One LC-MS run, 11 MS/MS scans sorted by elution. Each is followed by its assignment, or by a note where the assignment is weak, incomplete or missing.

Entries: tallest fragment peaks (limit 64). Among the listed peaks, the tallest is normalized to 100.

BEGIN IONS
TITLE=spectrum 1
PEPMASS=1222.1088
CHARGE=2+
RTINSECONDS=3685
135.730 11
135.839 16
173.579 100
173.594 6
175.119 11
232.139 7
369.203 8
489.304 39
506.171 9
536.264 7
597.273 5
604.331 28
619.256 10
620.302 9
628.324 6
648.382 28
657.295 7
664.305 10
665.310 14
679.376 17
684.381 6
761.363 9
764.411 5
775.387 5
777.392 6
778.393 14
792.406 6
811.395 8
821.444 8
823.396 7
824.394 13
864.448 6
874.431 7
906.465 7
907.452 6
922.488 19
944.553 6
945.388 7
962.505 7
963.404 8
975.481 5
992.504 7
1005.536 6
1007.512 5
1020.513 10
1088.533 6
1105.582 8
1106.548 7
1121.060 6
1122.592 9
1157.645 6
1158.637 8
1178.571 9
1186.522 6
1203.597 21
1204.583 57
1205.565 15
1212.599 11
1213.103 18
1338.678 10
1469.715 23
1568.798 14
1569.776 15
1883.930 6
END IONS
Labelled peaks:
y1: 175.119
y2: 232.139
y3: 369.203
y6: 684.381
y7: 821.444
y8: 922.488
y10: 1122.592
y12: 1338.678
y13: 1469.715
y14: 1568.798
y17: 1883.930
b8: 761.363
b9: 874.431
y10-NH3: 1105.582
b7-H2O: 628.324
precursor-H2O 2+: 1212.599
precursor-NH3 2+: 1213.103
Putative peptide: MASVGLSDIVMDTTVTHTTIHGR as its M+1 isotope
P(correct): 99%
Competing matches: nothing close

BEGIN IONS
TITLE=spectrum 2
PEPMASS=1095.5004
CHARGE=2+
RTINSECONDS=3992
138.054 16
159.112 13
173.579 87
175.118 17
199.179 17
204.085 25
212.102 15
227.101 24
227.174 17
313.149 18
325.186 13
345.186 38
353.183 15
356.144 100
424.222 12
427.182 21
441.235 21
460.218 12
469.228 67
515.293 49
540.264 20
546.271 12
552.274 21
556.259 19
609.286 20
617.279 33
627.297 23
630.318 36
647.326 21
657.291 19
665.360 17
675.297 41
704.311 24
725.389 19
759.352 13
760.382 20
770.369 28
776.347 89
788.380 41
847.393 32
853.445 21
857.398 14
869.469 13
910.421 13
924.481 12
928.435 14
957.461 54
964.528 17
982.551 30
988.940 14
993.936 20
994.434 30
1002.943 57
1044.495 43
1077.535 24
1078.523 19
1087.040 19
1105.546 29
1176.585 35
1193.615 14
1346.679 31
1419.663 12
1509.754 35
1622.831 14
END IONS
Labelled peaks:
y5: 617.279
y6: 704.311
b2: 227.174
a2: 199.179
Putative peptide: LLASPDASTLEN(+0.98)SWSPDEEK
P(correct): 30%
Competing matches: SPGAFGM(+15.99)SDMYLVC(+45.99)RLQPR - 10%
Different peptides fit this precursor.

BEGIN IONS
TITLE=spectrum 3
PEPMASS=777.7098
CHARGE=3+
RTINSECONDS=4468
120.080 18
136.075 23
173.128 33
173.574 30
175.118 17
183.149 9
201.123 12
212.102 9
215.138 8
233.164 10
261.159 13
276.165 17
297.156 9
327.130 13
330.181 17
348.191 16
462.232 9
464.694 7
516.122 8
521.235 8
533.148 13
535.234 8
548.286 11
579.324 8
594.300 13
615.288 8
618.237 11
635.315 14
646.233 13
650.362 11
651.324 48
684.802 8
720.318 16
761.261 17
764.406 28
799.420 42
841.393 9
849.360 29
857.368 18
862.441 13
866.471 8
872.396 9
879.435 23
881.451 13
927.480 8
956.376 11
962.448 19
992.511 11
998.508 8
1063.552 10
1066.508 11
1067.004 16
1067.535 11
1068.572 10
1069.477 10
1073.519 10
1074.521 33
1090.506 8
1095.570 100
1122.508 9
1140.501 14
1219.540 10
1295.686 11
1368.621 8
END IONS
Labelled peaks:
y1: 175.118
y2: 276.165
y5: 635.315
y7: 862.441
y9: 1074.521
y19 2+: 1067.004
b8: 857.368
y4-NH3: 521.235
b11-H2O: 1140.501
b18-NH3 2+: 962.448
F immonium: 120.080
Putative peptide: VVHC(+45.99)SDLGLTSVPN(+0.98)NIPFDTR
P(correct): 85%
Competing matches: nothing close

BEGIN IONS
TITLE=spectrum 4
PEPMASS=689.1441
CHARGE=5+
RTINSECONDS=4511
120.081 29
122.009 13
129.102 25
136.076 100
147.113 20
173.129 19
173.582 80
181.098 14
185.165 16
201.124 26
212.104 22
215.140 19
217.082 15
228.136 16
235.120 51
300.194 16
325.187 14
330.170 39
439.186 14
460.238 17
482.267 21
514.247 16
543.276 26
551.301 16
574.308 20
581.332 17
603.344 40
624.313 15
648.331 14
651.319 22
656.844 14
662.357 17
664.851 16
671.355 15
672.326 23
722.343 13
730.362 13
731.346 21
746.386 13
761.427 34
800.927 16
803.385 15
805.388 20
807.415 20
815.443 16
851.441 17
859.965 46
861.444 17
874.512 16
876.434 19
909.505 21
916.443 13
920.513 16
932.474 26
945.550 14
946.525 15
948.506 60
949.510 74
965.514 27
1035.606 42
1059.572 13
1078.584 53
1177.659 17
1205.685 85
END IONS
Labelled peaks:
y1: 147.113
y6: 761.427
y7: 874.512
y10: 1205.685
y10 2+: 603.344
y14 2+: 859.965
y15 2+: 909.505
b2: 235.120
b10 2+: 543.276
b12 2+: 656.844
b13 2+: 731.346
y1-H2O: 129.102
y13-NH3 2+: 800.927
y14-NH3 2+: 851.441
b12-NH3 2+: 648.331
b13-H2O 2+: 722.343
internal PNI: 325.187
internal PPEN(+0.98): 439.186
internal TQFH: 514.247
F immonium: 120.081
Y immonium: 136.076
Putative peptide: HPPEN(+0.98)GKPNILNC(+45.99)YVTQFHPPHIEIQMLK
P(correct): 70%
Competing matches: HPPENGKPN(+0.98)ILNC(+45.99)YVTQFHPPHIEIQMLK - 10%
Positional isomers that this scan does not fully resolve.

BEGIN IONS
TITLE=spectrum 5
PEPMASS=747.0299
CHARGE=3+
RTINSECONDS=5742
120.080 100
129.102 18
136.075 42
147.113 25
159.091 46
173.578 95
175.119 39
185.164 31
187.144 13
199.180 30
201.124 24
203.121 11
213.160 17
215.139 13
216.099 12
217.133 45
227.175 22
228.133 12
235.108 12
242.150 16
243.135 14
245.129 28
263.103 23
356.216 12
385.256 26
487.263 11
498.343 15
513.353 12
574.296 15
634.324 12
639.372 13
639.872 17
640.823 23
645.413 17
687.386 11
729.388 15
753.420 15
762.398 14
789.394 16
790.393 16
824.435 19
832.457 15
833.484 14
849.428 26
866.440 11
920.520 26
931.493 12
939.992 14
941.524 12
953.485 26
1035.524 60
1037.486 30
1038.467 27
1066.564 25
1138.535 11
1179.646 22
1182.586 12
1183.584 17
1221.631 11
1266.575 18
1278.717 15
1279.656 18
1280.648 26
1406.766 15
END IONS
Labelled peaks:
y1: 175.119
y3: 385.256
y4: 498.343
y5: 645.413
y7: 833.484
y8: 920.520
y10: 1221.631
F immonium: 120.080
Y immonium: 136.075
W immonium: 159.091
Putative peptide: QPPPC(+45.99)YLTAWDSSTFLPLR as its M+1 isotope
P(correct): 90%
Competing matches: nothing close

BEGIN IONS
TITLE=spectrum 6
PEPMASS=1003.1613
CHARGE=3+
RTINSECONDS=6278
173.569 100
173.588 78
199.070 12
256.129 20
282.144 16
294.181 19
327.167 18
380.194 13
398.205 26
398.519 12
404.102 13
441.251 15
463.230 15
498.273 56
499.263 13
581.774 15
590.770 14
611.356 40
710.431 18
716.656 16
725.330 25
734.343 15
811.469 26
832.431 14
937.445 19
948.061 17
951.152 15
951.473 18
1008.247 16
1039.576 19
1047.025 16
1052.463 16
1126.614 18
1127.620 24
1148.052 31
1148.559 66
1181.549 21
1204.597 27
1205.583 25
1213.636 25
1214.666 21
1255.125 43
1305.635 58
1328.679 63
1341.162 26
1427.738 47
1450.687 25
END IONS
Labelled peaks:
y2: 294.181
y3: 441.251
y4: 498.273
y5: 611.356
y6: 710.431
y7: 811.469
y9: 1039.576
y10: 1126.614
y11: 1213.636
y12: 1328.679
y13: 1427.738
y20 2+: 1047.025
y22 2+: 1148.052
y23 2+: 1204.597
y24 2+: 1255.125
y25 2+: 1305.635
y26 2+: 1341.162
b3: 256.129
b4: 327.167
b5: 398.205
b5-H2O: 380.194
y10 iso1: 1127.620
y22 2+ iso1: 1148.559
Putative peptide: TGPAATTLSDTAAAESLVDSSEVTVIGFFK plus a sodium ion in place of a proton (+21.982 Da), site not determined
P(correct): 90%
Competing matches: nothing close

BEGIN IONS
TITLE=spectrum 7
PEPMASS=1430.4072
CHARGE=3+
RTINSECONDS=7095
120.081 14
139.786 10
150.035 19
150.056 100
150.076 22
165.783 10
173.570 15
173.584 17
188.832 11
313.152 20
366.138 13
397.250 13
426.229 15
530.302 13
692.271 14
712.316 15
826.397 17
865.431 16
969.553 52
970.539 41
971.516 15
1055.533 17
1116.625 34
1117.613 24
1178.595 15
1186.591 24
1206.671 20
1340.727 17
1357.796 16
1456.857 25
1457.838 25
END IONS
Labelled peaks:
y3: 397.250
y8: 969.553
y9: 1116.625
y12: 1456.857
b7: 692.271
y11-NH3: 1340.727
internal PSQ: 313.152
internal PFLTA: 530.302
F immonium: 120.081
Putative peptide: TGSESTEPPSSVDELTFIPSQPFLTALVQIFPALYQHIK as its M+1 isotope
P(correct): 50%
Competing matches: TGSESTEPPSSVDELTFIPSQPFLTALVQ(+0.98)IFPALYQHIK - 5%
The extra dalton could be deamidation or an isotope peak.

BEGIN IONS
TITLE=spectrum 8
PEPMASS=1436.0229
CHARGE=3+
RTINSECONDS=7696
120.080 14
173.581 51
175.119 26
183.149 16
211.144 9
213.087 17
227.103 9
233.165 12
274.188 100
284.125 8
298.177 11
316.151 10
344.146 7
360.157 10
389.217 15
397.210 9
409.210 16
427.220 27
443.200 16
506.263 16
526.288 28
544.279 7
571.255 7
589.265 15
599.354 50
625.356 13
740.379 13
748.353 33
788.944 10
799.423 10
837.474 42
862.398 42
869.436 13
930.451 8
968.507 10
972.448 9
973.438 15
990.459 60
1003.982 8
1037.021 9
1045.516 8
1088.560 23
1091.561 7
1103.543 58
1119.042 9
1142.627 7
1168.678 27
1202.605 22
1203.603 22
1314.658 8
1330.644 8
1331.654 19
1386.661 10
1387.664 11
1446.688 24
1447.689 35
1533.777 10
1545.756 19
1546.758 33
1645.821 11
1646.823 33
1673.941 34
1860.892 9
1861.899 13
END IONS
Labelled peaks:
y1: 175.119
y2: 274.188
y3: 389.217
y5: 599.354
y6: 748.353
y7: 862.398
y8: 990.459
y9: 1103.543
y10: 1202.605
y11: 1331.654
y12: 1446.688
y13: 1545.756
y16: 1860.892
y23 2+: 1330.644
y24 2+: 1387.664
b5: 544.279
b9: 1088.560
b11: 1314.658
b14: 1646.823
y8-H2O: 972.448
y8-NH3: 973.438
a2: 233.165
internal PI-CO: 183.149
internal PI: 211.144
internal PD: 213.087
internal PE: 227.103
internal GPE: 284.125
internal PIS: 298.177
internal SEV: 316.151
internal VDE: 344.146
internal PDF: 360.157
internal LGPE: 397.210
internal Q(+0.98)PIS: 427.220
internal PISEV: 526.288
internal PISEVV: 625.356
F immonium: 120.080
y10 iso1: 1203.603
y12 iso1: 1447.689
y13 iso1: 1546.758
y16 iso1: 1861.899
Putative peptide: FLGPEIFFHPEFANPDFTQ(+0.98)PISEVVDEVIQNC(+45.99)PIDVR
P(correct): 40%
Competing matches: FLGPEIFFHPEFAN(+0.98)PDFTQPISEVVDEVIQNC(+45.99)PIDVR - 10%
Positional isomers that this scan does not fully resolve.

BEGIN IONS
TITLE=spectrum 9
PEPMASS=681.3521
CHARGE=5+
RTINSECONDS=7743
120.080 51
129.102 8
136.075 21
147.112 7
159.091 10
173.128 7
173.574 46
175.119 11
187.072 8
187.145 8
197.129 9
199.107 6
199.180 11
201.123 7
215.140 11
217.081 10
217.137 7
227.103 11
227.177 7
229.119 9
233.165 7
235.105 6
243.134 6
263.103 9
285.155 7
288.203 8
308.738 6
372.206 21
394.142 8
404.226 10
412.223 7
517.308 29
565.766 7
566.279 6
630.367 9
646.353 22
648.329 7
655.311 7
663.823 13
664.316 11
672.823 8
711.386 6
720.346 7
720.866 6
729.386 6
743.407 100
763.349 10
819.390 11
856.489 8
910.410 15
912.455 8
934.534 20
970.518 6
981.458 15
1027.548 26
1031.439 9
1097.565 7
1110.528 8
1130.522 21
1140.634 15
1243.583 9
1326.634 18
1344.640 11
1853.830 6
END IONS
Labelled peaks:
y1: 175.119
y4: 404.226
y5: 517.308
y6: 646.353
y7: 743.407
y7 2+: 372.206
y8: 856.489
y9: 970.518
y10: 1027.548
y11: 1140.634
b2: 217.081
b9: 1031.439
b10: 1130.522
b10 2+: 565.766
b11: 1243.583
b12: 1344.640
b12 2+: 672.823
b12-H2O: 1326.634
b12-H2O 2+: 663.823
b12-NH3 2+: 664.316
b13-NH3 2+: 720.866
internal GE: 187.072
internal IT-CO: 187.145
internal IT-H2O: 197.129
internal PE-CO: 199.107
internal IL-CO: 199.180
internal EV-CO: 201.123
internal IT: 215.140
internal PE: 227.103
internal IL: 227.177
internal EV: 229.119
internal EL: 243.134
internal DF: 263.103
internal LGN: 285.155
internal DFM: 394.142
F immonium: 120.080
Y immonium: 136.075
Putative peptide: SELNAYSHEVITILGEIDFMLGNLPELASAR
P(correct): 90%
Competing matches: nothing close

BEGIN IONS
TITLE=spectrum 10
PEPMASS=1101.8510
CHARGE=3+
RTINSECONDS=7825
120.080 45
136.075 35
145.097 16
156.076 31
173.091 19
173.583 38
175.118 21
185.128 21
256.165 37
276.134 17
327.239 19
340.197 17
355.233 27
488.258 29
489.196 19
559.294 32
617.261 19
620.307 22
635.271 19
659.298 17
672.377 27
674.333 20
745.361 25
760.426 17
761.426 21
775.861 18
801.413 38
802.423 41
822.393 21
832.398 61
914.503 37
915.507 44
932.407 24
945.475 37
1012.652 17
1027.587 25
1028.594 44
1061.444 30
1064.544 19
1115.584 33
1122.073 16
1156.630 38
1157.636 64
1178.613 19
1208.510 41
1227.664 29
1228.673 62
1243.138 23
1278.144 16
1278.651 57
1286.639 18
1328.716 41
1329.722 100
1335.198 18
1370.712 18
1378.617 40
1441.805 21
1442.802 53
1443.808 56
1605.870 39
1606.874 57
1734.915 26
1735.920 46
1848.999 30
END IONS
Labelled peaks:
y1: 156.076
y3: 340.197
y4: 489.196
y8: 932.407
y9: 1061.444
y10: 1208.510
y12: 1378.617
b2: 276.134
b6: 620.307
b8: 822.393
F immonium: 120.080
Y immonium: 136.075
Putative peptide: FQSSAVMALQEASEAYLVGLFEDTNLC(+45.99)AIH
P(correct): 90%
Competing matches: nothing close

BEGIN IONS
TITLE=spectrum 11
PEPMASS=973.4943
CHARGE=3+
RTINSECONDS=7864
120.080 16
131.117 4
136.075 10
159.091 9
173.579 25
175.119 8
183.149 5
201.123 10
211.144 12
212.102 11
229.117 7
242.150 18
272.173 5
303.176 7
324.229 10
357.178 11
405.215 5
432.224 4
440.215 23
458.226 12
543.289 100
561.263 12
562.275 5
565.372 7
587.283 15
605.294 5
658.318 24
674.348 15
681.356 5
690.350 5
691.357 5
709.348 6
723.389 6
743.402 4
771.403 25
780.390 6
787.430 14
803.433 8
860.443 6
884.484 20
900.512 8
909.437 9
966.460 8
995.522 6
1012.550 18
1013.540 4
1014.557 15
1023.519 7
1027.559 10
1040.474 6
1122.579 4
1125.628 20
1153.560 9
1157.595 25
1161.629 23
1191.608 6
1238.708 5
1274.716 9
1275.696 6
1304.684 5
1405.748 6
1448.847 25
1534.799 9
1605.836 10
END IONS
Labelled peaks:
y1: 175.119
y2: 303.176
y3: 432.224
y4: 561.263
y5: 674.348
y6: 787.430
y7: 900.512
y8: 1014.557
y9: 1161.629
y10: 1274.716
y11: 1405.748
y12: 1534.799
y13: 1605.836
y20 2+: 1157.595
b2: 229.117
b3: 357.178
b4: 458.226
b5: 605.294
b4-H2O: 440.215
b5-H2O: 587.283
a2: 201.123
F immonium: 120.080
Putative peptide: DIQTFPN(+0.98)GPTQLAEMIFNLLLEEQR
P(correct): 75%
Competing matches: DIQTFPNGPTQLAEMIFNLLLEEQR as its M+1 isotope - 10%; DIQTFPNGPTQ(+0.98)LAEMIFNLLLEEQR - 5%
The extra dalton could be deamidation or an isotope peak.

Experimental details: The sample originates from Mus musculus. Sample conditions: material: lacrimal gland; strain: NOR/LtJ (NOD-derived); health: Sjögren's disease model (dry eye); time: 38 weeks of age; extract: urea lysate, S-Trap tryptic digest. Peptides were produced with trypsin as the protease. Acquisition: HCD on Orbitrap Fusion ETD.